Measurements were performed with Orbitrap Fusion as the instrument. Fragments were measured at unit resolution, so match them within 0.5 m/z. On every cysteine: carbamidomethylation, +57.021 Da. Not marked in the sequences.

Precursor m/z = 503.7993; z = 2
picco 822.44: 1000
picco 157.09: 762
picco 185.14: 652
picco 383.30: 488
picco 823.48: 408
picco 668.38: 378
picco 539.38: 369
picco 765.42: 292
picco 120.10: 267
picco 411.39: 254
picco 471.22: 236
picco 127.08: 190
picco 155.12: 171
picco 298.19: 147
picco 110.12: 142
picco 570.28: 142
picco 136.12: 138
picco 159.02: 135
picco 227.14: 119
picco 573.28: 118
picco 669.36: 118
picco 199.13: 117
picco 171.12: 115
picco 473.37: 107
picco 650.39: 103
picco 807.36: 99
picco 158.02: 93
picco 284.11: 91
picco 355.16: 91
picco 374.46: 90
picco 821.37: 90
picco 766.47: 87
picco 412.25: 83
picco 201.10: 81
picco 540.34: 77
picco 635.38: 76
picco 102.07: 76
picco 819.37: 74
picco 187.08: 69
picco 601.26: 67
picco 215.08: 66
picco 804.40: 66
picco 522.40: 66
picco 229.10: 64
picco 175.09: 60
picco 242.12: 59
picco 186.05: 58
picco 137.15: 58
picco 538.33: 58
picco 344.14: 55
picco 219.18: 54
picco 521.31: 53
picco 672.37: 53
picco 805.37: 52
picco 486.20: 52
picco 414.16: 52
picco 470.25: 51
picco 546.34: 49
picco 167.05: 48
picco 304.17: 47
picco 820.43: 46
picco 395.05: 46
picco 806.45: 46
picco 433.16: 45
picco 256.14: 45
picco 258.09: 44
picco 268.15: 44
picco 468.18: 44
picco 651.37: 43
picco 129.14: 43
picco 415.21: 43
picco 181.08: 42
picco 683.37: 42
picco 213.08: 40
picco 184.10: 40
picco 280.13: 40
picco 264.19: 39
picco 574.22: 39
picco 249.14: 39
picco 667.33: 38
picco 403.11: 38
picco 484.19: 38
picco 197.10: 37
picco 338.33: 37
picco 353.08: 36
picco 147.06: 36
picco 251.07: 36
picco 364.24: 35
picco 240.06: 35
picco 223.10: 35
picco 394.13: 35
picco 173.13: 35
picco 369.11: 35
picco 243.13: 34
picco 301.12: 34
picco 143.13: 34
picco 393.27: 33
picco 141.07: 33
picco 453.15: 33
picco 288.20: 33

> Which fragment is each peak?
a2 157.09 | y1 or b2 185.14 | b3 242.12 | y2 298.19 | y6^2+ 383.30 | y3-18 393.27 | y3 411.39 | y3 isotope 412.25 | y4 539.38 | y4 isotope 540.34 | y5-18 650.39 | y5 668.38 | y5 isotope 669.36 | y6 765.42 | y6 isotope 766.47 | y7 822.44 | y7 isotope 823.48

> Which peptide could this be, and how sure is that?
ALGPEQLLR[+10.0083]
ID confidence: very high, 99%